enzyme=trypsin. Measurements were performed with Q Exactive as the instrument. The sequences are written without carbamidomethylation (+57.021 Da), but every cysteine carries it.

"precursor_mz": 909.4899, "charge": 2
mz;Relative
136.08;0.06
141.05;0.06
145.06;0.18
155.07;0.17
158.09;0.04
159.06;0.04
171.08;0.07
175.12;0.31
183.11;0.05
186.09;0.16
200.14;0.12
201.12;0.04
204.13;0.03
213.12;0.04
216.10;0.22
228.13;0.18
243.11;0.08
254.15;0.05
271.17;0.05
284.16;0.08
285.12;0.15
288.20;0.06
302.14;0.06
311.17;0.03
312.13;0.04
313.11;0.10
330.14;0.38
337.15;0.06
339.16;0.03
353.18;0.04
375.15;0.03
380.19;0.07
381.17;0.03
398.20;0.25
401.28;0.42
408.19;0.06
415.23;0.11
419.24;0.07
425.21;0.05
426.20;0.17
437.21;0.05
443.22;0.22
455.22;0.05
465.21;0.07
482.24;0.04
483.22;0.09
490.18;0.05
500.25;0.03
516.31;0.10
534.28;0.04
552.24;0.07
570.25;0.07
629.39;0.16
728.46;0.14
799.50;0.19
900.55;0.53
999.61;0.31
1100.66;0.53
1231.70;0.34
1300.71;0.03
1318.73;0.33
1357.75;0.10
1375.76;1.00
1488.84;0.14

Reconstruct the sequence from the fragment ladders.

Charge 2+ and m/z 909.4899 put the neutral mass of the precursor at 1816.965 Da.

The y ladder begins at 19.018 (water plus a proton) and is read from the C-terminus:
y1 175.12: +156.10 = R
y2 288.20: +113.08 = L/I
y3 401.28: +113.08 = L/I
y4 516.31: +115.03 = D
y5 629.39: +113.08 = L/I
y6 728.46: +99.07 = V
y7 799.50: +71.04 = A
y8 900.55: +101.05 = T
y9 999.61: +99.06 = V
y10 1100.66: +101.05 = T
y11 1231.70: +131.04 = M
y12 1318.73: +87.03 = S
y13 1375.76: +57.03 = G
y14 1488.84: +113.08 = L/I
From the last y ion to the whole peptide (MH+): 329.13 = an open gap

b series read N-terminus first; origin at a proton (1.007):
b2 145.06: +144.05 = a gap consistent with G + S
b3 216.10: +71.04 = A
b4 330.14: +114.04 = N
b5 443.22: +113.08 = L/I

Putting the steps together: [144.05]ANLGSMTVTAVLDLLR. This is not a full sequence. L stands for leucine or isoleucine, which have the same mass.

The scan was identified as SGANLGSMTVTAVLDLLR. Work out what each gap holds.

SG weighs 144.053, for the gap of 144.05.
Total: 1816.972 Da calculated, 1816.965 Da from the precursor.

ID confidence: 99%
Ion assignments: {"145.06": "b2", "158.09": "y1-NH3", "175.12": "y1", "183.11": "int TV-H2O", "186.09": "int AN", "200.14": "int NL-CO", "201.12": "int TV", "216.10": "b3", "228.13": "int NL", "243.11": "int GAN", "271.17": "y2-NH3", "288.20": "y2", "302.14": "a4", "312.13": "b4-H2O", "313.11": "b4-NH3", "330.14": "b4", "401.28": "y3", "415.23": "a5", "425.21": "b5-H2O", "426.20": "b5-NH3", "443.22": "b5", "483.22": "b6-NH3", "516.31": "y4", "570.25": "b7-NH3", "629.39": "y5", "728.46": "y6", "799.50": "y7", "900.55": "y8", "999.61": "y9", "1100.66": "y10", "1231.70": "y11", "1300.71": "y12-H2O", "1318.73": "y12", "1357.75": "y13-H2O", "1375.76": "y13", "1488.84": "y14"}